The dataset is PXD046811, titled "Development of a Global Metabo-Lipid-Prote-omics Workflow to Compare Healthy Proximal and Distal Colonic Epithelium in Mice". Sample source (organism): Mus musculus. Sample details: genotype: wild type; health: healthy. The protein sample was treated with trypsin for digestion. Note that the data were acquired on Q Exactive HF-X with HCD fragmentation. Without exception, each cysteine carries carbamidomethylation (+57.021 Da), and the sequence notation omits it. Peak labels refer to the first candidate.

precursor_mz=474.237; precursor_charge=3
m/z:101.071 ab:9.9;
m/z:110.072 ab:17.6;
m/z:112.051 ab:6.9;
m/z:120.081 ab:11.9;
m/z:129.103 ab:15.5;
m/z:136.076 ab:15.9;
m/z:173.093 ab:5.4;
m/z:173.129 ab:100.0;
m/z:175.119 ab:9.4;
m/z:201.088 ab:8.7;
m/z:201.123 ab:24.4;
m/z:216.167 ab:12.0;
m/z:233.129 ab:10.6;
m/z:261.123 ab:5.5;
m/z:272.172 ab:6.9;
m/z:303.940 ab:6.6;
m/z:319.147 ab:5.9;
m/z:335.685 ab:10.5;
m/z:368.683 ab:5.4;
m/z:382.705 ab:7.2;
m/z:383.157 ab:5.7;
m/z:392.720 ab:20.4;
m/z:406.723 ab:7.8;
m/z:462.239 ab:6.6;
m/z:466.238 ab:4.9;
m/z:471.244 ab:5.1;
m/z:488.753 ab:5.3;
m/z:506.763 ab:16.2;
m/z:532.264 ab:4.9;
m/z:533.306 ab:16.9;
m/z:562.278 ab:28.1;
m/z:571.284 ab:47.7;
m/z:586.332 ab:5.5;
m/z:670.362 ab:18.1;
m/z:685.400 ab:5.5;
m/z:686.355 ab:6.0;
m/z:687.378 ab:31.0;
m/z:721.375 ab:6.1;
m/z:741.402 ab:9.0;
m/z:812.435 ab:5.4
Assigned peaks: y1 at 175.119, y2 at 272.172, y9²⁺ at 488.753, y10²⁺ at 532.264, b7 at 686.355, imm. Q at 101.071, imm. H at 110.072
Assignment: TQQSAGIDPNHPR
Estimated confidence: 90%
Also possible: none in contention
Mods: none; Elemental formula: C58H93N21O21; Backbone bonds with an ion: 5 of 12; Species: Mus musculus; Precursor neutral mass: 1419.689 Da; Order not shown by the fragments: T1-Q3, A5-I7, D8-H11